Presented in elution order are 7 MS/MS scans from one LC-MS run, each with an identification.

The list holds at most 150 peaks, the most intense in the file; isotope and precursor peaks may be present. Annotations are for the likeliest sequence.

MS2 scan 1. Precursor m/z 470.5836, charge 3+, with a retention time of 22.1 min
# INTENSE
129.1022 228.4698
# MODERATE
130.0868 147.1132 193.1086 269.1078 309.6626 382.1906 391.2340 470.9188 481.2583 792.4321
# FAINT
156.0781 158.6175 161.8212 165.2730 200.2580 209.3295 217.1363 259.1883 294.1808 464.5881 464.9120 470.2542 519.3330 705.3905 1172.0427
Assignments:
y1 +K: 147.1132
y2 +F: 294.1808
y3 +P: 391.2340
y4 +K: 519.3330
y6 +GE: 705.3905
y7 +S: 792.4321
b2 +HM: 269.1078
b3 +I: 382.1906
b4 +V: 481.2583
b5++ +H: 309.6626
y1-H2O: 129.1022
y1-NH3: 130.0868
precursor-NH3+++: 464.9120
Ranking: {"HMIVHSGEKPFK": "99%"}
Chemical formula: C64H100N18O16S
Mass error: +0.3 ppm
Bond coverage: 9 of 11
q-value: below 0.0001
Residues the ladder does not order: H1-M2, G7-E8

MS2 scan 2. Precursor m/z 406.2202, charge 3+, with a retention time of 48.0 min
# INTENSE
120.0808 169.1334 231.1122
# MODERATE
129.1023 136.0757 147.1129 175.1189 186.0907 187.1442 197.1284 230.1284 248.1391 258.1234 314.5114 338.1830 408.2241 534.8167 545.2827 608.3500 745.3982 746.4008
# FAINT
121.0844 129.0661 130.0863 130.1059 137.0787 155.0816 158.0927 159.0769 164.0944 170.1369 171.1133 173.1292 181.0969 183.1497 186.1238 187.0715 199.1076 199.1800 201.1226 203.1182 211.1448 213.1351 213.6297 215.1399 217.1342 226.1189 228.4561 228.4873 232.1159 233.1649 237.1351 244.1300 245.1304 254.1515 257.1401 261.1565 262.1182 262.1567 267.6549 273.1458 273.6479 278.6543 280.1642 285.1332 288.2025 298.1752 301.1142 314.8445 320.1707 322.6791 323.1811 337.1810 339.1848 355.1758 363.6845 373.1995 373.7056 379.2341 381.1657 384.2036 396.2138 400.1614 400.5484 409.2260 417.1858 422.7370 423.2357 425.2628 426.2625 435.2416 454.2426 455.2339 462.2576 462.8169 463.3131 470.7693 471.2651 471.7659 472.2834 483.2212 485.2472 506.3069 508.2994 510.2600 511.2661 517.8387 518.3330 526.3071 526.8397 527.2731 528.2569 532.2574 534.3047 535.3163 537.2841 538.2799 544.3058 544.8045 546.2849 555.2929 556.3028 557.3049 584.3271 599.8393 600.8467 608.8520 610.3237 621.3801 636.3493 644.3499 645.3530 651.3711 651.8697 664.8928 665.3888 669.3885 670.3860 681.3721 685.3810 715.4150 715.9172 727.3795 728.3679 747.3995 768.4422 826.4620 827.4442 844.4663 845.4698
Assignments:
y1 +K: 147.1129
y2 +N: 261.1565
y3 +F: 408.2241
y4 +H: 545.2827
y4++: 273.1458
y5 +V: 644.3499
y5++: 322.6791
y6 +T: 745.3982
y6++: 373.1995
y7 +V: 844.4663
y7++: 422.7370
y8++ +P: 471.2651
y8+++: 314.5114
y1-H2O: 129.1023
y1-NH3: 130.0863
y2-NH3: 244.1300
y4-H2O: 527.2731
y4-NH3: 528.2569
y6-NH3: 728.3679
y7-H2O: 826.4620
y7-NH3: 827.4442
y8-H2O++: 462.2576
b2-H2O: 258.1234
b3-H2O: 355.1758
b4-H2O: 454.2426
b5-H2O: 555.2929
b7-H2O++: 396.2138
a2: 248.1391
precursor-NH3+++: 400.5484
internal PVT-H2O: 280.1642
internal PVT: 298.1752
internal TVH-H2O: 320.1707
internal TVH: 338.1830
internal VHF: 384.2036
internal TVHF: 485.2472
internal PVTVH: 534.3047
internal PVTVHF: 681.3721
immonium F: 120.0808
immonium F isotope: 121.0844
y1-H2O isotope: 130.1059
y4++ isotope: 273.6479
y8+++ isotope: 314.8445
y5++ isotope: 323.1811
internal TVH isotope: 339.1848
y3 isotope: 409.2260
y7++ isotope: 423.2357
y8++ isotope: 471.7659
y4 isotope: 546.2849
y5 isotope: 645.3530
y6 isotope: 746.4008
y6 2nd isotope: 747.3995
y7 isotope: 845.4698
Ranking: {"QFPVTVHFNK": "99%"}
Chemical formula: C58H85N15O14
Mass error: -1.0 ppm
Bond coverage: 8 of 9
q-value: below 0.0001
Residues the ladder does not order: Q1-F2

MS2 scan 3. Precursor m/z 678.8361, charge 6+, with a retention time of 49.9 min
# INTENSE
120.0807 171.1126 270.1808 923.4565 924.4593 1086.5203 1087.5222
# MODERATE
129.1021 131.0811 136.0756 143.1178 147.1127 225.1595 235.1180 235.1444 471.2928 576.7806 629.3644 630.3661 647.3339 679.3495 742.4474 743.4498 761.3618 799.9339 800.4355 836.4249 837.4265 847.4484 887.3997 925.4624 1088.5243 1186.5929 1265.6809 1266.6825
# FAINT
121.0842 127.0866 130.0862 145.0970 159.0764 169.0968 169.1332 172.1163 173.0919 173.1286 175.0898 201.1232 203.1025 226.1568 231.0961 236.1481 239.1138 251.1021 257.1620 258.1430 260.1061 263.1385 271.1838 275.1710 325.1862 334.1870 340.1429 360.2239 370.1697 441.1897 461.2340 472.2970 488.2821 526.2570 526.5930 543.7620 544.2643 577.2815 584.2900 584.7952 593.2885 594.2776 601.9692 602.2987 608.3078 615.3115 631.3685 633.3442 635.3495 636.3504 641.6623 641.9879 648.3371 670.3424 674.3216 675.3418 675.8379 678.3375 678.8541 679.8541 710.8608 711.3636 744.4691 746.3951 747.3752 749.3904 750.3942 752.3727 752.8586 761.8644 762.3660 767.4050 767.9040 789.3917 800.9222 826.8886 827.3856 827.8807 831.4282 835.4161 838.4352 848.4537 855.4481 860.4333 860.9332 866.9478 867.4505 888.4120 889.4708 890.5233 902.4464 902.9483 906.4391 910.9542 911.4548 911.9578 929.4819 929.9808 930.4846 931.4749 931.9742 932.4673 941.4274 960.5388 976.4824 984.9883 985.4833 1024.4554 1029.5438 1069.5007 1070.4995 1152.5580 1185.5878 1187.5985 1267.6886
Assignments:
y1 +K: 147.1127
y4 +ANE: 461.2340
y6 +SV: 647.3339
y7 +V: 746.3951
y8 +T: 847.4484
y9 +I: 960.5388
y12 +PHA: 1265.6809
y12++: 633.3442
y15++ +PHV: 799.9339
y17++ +MQ: 929.4819
y19++ +TV: 1029.5438
b2 +SA: 159.0764
b8: 887.3997
b9 +H: 1024.4554
b10 +K: 1152.5580
b10++: 576.7806
b14++: 761.3618
b15++ +M: 826.8886
b16+++ +Q: 594.2776
b17++ +T: 941.4274
y1-H2O: 129.1021
y1-NH3: 130.0862
y2-H2O: 258.1430
y16-NH3++: 855.4481
a2: 131.0811
b10++ isotope: 577.2815
y6 isotope: 648.3371
b14++ isotope: 761.8644
b14++ 2nd isotope: 762.3660
y15++ isotope: 800.4355
b15++ isotope: 827.3856
b15++ 2nd isotope: 827.8807
y8 isotope: 848.4537
y17++ isotope: 929.9808
y17++ 2nd isotope: 930.4846
y12 isotope: 1266.6825
y12 2nd isotope: 1267.6886
Ranking: {"SAGDRWVDHKPASNMQTETVMQPHVPHAITVSVANEK": "99%"}
Chemical formula: C174H275N53O56S2
Mass error: -0.3 ppm
Bond coverage: 18 of 36
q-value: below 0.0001
Residues the ladder does not order: S1-A2, G3-D8, P11-N14, T19-V20, M21-Q22, P23-V25, P26-A28, S32-V33, A34-E36
Probable co-eluting peptide: AMHTPKPAVGEEKDINTFLGTPVQK, charge 4, m/z 677.86; its peaks: y2 275.1710, b3 340.1429, b4 441.1897, y4 471.2928, y6 629.3644, y7 742.4474

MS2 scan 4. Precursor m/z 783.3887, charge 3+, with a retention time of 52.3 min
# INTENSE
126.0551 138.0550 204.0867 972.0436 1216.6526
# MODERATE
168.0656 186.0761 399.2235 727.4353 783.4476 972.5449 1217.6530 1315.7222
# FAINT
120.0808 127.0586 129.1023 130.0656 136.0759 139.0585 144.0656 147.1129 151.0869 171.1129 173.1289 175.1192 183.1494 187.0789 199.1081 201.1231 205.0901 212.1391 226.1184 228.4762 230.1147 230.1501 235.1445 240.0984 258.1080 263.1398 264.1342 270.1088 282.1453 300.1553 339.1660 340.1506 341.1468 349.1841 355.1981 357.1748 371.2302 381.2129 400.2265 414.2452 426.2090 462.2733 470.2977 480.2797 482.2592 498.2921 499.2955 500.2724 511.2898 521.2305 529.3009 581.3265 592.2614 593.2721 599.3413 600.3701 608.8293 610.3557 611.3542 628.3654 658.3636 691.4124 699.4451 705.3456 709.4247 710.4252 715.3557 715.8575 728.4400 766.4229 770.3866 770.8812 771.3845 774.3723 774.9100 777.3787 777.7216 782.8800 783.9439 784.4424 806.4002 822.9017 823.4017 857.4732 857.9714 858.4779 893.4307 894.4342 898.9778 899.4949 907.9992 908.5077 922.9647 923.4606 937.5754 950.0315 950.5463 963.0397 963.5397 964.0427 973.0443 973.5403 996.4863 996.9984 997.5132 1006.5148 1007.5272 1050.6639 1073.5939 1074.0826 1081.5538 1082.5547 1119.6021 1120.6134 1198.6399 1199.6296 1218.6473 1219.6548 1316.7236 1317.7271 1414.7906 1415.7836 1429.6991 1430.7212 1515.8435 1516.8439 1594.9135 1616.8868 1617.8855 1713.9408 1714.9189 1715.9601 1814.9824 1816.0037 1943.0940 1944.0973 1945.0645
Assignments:
y1 +R: 175.1192
y9: 1081.5538
y13: 1429.6991
y13++: 715.3557
y15++ +SQ: 822.9017
y17++ +SL: 922.9647
y18++ +F: 996.4863
b2 +QE: 258.1080
b3 +V: 357.1748
y5-H2O: 529.3009
y14-H2O++: 770.3866
b2-H2O: 240.0984
b3-H2O: 339.1660
b3-NH3: 340.1506
b7-NH3: 774.3723
a2: 230.1147
precursor-H2O+++: 777.3787
immonium F: 120.0808
y13++ isotope: 715.8575
y14-H2O++ isotope: 770.8812
y14-H2O++ 2nd isotope: 771.3845
y15++ isotope: 823.4017
y17++ isotope: 923.4606
y9 isotope: 1082.5547
Ranking: {"QEVFSLSQPGGHPHNWTAISR": "90%"}
Chemical formula: C104H154N32O31
Mass error: -0.6 ppm
Bond coverage: 7 of 20
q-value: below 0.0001
Residues the ladder does not order: Q1-E2, S5-L6, S7-Q8, P9-H12, P13-S20

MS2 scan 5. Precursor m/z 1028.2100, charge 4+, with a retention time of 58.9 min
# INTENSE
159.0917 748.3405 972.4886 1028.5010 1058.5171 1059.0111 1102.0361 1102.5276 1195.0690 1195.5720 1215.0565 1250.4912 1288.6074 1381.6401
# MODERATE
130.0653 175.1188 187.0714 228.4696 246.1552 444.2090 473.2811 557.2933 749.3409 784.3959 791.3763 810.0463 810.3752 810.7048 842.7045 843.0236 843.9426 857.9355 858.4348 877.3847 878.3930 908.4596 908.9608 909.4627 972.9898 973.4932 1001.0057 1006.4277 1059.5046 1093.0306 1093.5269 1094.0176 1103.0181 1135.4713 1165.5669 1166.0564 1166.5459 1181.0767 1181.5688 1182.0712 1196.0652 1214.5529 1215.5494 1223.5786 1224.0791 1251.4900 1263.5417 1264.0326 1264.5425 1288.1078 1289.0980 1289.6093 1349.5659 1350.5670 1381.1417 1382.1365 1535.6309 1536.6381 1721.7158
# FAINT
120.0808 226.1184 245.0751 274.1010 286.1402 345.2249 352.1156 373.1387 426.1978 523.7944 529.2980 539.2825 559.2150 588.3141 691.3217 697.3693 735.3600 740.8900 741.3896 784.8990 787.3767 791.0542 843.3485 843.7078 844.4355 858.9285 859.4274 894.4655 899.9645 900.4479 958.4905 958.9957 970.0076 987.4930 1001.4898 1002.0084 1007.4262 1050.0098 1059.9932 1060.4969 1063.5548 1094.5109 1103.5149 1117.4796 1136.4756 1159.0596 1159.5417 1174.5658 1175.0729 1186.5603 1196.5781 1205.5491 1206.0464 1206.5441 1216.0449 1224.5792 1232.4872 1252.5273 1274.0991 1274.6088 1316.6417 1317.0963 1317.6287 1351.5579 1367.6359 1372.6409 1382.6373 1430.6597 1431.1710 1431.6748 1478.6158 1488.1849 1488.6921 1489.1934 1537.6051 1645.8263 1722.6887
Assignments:
y1 +R: 175.1188
y2 +A: 246.1552
y3 +V: 345.2249
y4 +Q: 473.2811
y5 +D: 588.3141
y6 +C: 691.3217
y7 +G: 748.3405
y8 +E: 877.3847
y9 +E: 1006.4277
y10 +E: 1135.4713
y11 +D: 1250.4912
y12 +V: 1349.5659
y13 +E: 1478.6158
y14 +G: 1535.6309
y16 +GE: 1721.7158
y34+++: 1214.5529
b11++: 523.7944
b14++ +PSY: 697.3693
b15++ +S: 740.8900
b16++ +S: 784.3959
b17++ +F: 857.9355
b18++ +T: 908.4596
b19++ +Q: 972.4886
b20++ +G: 1001.0057
b21++ +D: 1058.5171
b22++ +S: 1102.0361
b23++ +W: 1195.0690
b24++ +G: 1223.5786
b25++ +E: 1288.1078
b27++ +GE: 1381.1417
b28++ +V: 1430.6597
b29++ +D: 1488.1849
y5-NH3++: 286.1402
y10-H2O: 1117.4796
y11-H2O: 1232.4872
b18-NH3++: 899.9645
b21-NH3++: 1050.0098
b22-H2O++: 1093.0306
b27-NH3++: 1372.6409
internal GE: 187.0714
internal DE: 245.0751
internal GEGE: 373.1387
immonium F: 120.0808
immonium W: 159.0917
b15++ isotope: 741.3896
y7 isotope: 749.3409
b16++ isotope: 784.8990
b17++ isotope: 858.4348
y8 isotope: 878.3930
b18++ isotope: 908.9608
b18++ 2nd isotope: 909.4627
b19++ isotope: 972.9898
b19++ 2nd isotope: 973.4932
y9 isotope: 1007.4262
b21++ isotope: 1059.0111
b21++ 2nd isotope: 1059.5046
b22-H2O++ isotope: 1093.5269
y10 isotope: 1136.4756
b23++ isotope: 1195.5720
b23++ 2nd isotope: 1196.0652
b24++ isotope: 1224.0791
b24++ 2nd isotope: 1224.5792
y11 isotope: 1251.4900
b25++ isotope: 1288.6074
b25++ 2nd isotope: 1289.0980
b25++ 3rd isotope: 1289.6093
y12 isotope: 1350.5670
b27++ isotope: 1381.6401
b27++ 2nd isotope: 1382.1365
b27++ 3rd isotope: 1382.6373
b28++ isotope: 1431.1710
b28++ 2nd isotope: 1431.6748
b29++ isotope: 1488.6921
b29++ 2nd isotope: 1489.1934
y14 isotope: 1536.6381
Ranking: {"RGPGTPGPVARPSYSSFTQGDSWGEGEVDEEEGCDQVAR": "99%"}
Chemical formula: C172H257N51O65S
Mass error: +0.4 ppm
Bond coverage: 27 of 38
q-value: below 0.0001
Residues the ladder does not order: R1-T5, P6-R11, P12-Y14

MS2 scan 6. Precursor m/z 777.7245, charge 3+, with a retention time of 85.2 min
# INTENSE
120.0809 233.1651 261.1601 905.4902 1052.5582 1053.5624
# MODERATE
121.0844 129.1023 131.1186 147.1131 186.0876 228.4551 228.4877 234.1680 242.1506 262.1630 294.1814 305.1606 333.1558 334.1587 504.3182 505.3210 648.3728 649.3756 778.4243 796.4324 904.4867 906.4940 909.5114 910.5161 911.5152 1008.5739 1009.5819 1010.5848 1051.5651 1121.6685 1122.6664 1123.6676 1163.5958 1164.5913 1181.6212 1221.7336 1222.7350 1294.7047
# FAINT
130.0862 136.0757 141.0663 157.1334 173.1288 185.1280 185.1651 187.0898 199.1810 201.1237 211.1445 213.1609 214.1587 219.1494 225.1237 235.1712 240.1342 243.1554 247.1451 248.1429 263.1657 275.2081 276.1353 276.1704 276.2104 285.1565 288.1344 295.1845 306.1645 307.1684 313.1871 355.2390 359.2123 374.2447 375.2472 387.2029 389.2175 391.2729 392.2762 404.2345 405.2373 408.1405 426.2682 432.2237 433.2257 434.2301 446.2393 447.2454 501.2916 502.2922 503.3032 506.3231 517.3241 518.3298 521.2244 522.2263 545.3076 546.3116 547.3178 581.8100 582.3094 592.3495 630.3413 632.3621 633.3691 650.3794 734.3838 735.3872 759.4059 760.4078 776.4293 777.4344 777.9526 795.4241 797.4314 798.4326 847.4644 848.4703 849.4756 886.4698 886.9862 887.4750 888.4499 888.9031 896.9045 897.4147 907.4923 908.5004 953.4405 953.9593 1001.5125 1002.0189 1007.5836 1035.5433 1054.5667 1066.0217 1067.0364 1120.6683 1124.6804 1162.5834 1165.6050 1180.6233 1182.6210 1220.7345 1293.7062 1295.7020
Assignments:
y1 +K: 147.1131
y14++: 896.9045
y15++ +L: 953.4405
b2 +AL: 185.1280
b3 +Q: 313.1871
b4 +L: 426.2682
y1-H2O: 129.1023
y1-NH3: 130.0862
a2: 157.1334
immonium F: 120.0809
immonium Y: 136.0757
immonium F isotope: 121.0844
Ranking: {"ALQLLQMYYEGRFPCLEEK": "90%"}
Chemical formula: C106H163N25O30S2
Mass error: +3.3 ppm
Bond coverage: 5 of 18
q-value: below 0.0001
Residues the ladder does not order: A1-L2, Q6-E18

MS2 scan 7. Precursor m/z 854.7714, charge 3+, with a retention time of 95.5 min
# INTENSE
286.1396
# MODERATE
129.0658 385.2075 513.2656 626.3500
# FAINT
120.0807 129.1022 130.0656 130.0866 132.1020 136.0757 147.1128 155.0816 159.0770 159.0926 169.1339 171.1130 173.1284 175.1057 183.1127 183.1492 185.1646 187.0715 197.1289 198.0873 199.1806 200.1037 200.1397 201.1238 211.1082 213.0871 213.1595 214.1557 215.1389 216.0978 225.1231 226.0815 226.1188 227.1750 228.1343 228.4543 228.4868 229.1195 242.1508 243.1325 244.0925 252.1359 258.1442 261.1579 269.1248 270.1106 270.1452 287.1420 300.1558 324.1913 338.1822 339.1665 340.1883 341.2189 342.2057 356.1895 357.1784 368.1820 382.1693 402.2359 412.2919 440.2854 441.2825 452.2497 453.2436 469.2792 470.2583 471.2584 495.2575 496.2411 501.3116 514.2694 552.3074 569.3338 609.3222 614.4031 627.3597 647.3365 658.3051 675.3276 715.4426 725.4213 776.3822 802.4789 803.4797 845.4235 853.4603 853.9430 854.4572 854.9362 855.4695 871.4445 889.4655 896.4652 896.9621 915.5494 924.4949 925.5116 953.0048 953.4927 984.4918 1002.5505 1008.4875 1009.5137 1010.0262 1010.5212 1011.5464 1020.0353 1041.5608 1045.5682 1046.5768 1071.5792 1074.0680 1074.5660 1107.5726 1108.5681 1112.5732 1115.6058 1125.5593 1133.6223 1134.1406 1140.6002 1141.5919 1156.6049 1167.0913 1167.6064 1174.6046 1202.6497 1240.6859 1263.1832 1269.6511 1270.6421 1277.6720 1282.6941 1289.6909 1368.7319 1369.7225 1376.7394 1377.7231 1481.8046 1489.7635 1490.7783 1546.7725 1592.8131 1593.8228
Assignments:
y1 +K: 147.1128
y2 +N: 261.1579
y5 +KEE: 647.3365
y6 +E: 776.3822
y7 +L: 889.4655
y8 +L: 1002.5505
y10 +SL: 1202.6497
y11 +S: 1289.6909
y12 +S: 1376.7394
y14 +CL: 1592.8131
y16++ +AQ: 896.4652
y17++ +L: 953.0048
y19++ +EL: 1074.0680
b2 +GA: 129.0658
b3 +S: 216.0978
b7: 658.3051
y1-H2O: 129.1022
y1-NH3: 130.0866
y7-H2O: 871.4445
b3-H2O: 198.0873
b4-H2O: 269.1248
y16++ isotope: 896.9621
y19++ isotope: 1074.5660
y14 isotope: 1593.8228
Ranking: {"GASAEELLAQCLSSSLLLEKEENK": "90%"}
Chemical formula: C108H184N28O41S
Mass error: +1.1 ppm
Bond coverage: 15 of 23
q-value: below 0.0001
Residues the ladder does not order: G1-A2, A4-E5, E6-L7, A9-Q10, C11-L12, S15-L16, K20-E22

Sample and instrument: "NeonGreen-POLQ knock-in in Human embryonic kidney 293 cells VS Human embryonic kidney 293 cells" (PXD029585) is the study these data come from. Sample: Homo sapiens. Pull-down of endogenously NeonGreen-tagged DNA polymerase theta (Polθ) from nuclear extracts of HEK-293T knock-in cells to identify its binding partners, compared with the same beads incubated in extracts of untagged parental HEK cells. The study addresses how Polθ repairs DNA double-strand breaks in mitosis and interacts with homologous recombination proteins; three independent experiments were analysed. Recorded for this sample: strain: HEK-293T; material: nuclear extract; extract: mNeonGreen-Trap immunoprecipitation. Digestion of the proteins employed trypsin. Run on Orbitrap Exploris 480, fragmented with HCD.